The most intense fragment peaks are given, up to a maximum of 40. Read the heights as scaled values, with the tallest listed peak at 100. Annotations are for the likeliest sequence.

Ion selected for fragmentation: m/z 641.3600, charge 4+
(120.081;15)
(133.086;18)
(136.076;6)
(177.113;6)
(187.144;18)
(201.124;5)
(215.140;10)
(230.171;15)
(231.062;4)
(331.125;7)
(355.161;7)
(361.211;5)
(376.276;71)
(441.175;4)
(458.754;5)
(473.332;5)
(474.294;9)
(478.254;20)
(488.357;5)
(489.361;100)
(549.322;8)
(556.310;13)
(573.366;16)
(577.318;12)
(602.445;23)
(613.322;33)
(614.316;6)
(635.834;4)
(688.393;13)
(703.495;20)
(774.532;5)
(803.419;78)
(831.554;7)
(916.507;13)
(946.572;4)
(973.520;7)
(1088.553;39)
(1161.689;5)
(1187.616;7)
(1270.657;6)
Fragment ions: internal-TI-CO (187.144), internal-VT (201.124), internal-TI (215.140), tag ion (230.171), internal-DD (231.062), internal-TND (331.125), b1 (361.211), y1 (376.276), b2 (474.294), y2 (489.361), b3 (573.366), y3 (602.445), b4 (688.393), y4 (703.495), y5 (774.532), b5 (803.419), y6 (831.554), b6 (916.507), y7 (946.572), b7 (973.520), b8 (1088.553), b9 (1187.616), b10-H2O (1270.657)
Interpretation: (tmt)-MLVDDIGDVTITNDGATILK(tmt)
How sure: 99%
Intensity explained: 73%
Bond coverage: 16 of 19
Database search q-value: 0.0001
Stretches of unproven order: T10-N13

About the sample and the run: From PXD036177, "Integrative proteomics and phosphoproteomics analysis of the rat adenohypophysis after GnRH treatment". Biological source: Rattus norvegicus. Recorded for this sample: material: adenohypophysis; multiplexed conditions: negative control and GnRH (gonadorelin) treated. Proteins were cut into peptides with trypsin. The fragmentation method was HCD, and the measurements were made on Q Exactive HF.